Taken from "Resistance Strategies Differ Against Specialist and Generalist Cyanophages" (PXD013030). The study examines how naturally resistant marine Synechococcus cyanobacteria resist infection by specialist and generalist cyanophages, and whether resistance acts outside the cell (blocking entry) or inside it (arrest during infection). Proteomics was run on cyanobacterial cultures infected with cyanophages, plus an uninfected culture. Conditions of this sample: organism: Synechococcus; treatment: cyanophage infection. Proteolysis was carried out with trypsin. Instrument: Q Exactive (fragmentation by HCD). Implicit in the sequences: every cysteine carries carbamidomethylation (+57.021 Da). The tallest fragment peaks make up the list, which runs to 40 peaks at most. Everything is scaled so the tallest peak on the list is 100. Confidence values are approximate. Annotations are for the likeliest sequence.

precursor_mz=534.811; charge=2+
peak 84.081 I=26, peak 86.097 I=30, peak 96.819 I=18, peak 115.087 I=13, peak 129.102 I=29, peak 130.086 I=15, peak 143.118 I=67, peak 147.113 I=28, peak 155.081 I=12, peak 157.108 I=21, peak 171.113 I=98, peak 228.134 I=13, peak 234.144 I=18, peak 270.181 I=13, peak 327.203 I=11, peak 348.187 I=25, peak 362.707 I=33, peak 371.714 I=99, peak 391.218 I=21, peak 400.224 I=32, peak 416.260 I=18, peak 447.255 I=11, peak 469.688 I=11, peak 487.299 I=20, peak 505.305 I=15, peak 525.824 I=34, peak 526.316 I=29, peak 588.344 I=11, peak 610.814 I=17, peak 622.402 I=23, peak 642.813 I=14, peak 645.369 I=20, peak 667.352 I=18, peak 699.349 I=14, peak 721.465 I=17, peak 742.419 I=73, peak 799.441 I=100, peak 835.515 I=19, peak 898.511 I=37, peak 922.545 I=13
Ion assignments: 416.260 = y4, 487.299 = y5, 588.344 = y6, 645.369 = y7, 742.419 = y8, 371.714 = y8^2+, 799.441 = y9, 400.224 = y9^2+, 898.511 = y10, 171.113 = b2, 270.181 = b3, 327.203 = b4, 157.108 = y1-H2O, 362.707 = y8-H2O^2+, 391.218 = y9-H2O^2+, 143.118 = a2, 155.081 = int(GP)
Sequences that fit:
  AVVGPGTAVAAR [0.99]
Modifications: none | Intensity explained: 61% | Bond coverage: 7 of 11 | Precursor neutral mass: 1067.607 Da | Residues whose order the peaks leave open: A1-V2, V9-R12
Likely co-fragmented peptide: RPLAAIVGGSK (2+), giving 147.113 = y1, 234.144 = y2, 348.187 = y4, 447.255 = y5, 622.402 = b6, 835.515 = b9, 922.545 = b10